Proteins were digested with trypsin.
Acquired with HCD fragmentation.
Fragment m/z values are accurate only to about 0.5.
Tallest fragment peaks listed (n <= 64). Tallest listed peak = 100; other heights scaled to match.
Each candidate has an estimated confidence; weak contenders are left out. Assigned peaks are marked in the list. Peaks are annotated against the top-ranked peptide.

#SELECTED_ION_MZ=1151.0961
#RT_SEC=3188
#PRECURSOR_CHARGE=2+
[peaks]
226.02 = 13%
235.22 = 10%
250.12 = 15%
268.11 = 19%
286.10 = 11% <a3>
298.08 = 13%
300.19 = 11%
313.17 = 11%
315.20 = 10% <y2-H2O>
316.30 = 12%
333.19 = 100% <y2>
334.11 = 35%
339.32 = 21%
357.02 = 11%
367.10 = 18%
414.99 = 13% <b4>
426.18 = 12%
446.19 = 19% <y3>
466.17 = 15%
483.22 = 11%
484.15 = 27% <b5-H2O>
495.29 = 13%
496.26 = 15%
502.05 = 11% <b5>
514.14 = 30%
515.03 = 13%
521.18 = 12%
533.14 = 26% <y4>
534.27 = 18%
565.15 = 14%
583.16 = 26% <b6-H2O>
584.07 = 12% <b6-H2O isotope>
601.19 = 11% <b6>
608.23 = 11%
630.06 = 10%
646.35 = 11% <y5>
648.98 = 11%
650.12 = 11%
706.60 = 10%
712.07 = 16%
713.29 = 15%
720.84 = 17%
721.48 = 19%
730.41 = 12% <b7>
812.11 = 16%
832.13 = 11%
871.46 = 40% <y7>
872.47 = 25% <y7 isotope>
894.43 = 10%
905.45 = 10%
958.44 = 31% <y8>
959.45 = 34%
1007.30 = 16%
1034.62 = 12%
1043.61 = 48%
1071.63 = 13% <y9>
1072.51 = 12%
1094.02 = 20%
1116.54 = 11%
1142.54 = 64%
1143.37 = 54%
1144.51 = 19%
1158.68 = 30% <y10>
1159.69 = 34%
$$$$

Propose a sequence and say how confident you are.
DTPTSVEYLHSISPQLSIWK - 99%

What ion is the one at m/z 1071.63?
Peak m/z 1071.63 -> y9: the last 9 residues (ISPQLSIWK), charge 1+.